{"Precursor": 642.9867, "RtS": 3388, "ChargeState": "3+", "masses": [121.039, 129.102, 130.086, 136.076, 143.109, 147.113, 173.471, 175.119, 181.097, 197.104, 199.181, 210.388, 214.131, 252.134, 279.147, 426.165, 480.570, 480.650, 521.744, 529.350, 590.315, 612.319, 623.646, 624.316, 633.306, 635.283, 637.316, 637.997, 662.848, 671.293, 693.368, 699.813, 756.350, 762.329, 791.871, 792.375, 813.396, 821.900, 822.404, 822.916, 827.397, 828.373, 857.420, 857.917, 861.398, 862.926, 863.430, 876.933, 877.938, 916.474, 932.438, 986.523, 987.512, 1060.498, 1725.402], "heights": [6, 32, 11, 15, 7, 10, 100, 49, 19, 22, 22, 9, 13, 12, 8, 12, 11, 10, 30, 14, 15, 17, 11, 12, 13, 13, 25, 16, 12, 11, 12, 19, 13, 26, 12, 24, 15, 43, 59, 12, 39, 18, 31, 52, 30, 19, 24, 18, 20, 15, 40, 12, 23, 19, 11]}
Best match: GRAPC[+58.0055]AGPSREEELAAVR
Match probability: 99%
PTMs: carboxymethylation on C5 | Chemical formula: C78H131N27O28S | Precursor mass error: +0.3 ppm | Bonds covered: 10 of 17 | Species: Homo sapiens | Neutral mass: 1925.938 Da
Matched peaks: 822.404 (y15^2+ isotope) | 857.917 (y16^2+ isotope) | 175.119 (y1) | 821.900 (y15^2+) | 827.397 (b16^2+) | 857.420 (y16^2+) | 637.316 (prec-NH3^3+) | 197.104 (b2-NH3) | 699.813 (b13^2+) | 876.933 (b17^2+) | 813.396 (y15-NH3^2+) | 916.474 (y8) | 529.350 (y5) | 214.131 (b2) | 635.283 (b12^2+) | 756.350 (b14^2+) | 791.871 (b15^2+) | 671.293 (b7)
Looks chimeric with: LLQAVENGDAEK (2+, m/z 643.83): 147.113 (y1) | 762.329 (y7) | 861.398 (y8) | 932.438 (y9) | 1060.498 (y10)

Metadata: organism=Homo sapiens. Conditions of this sample: material: immortalized podocytes, streptavidin pulldown; treatment: BioID bait Cdc42; genotype: wild type. Protease: trypsin. The mass spectrometer was Orbitrap Fusion.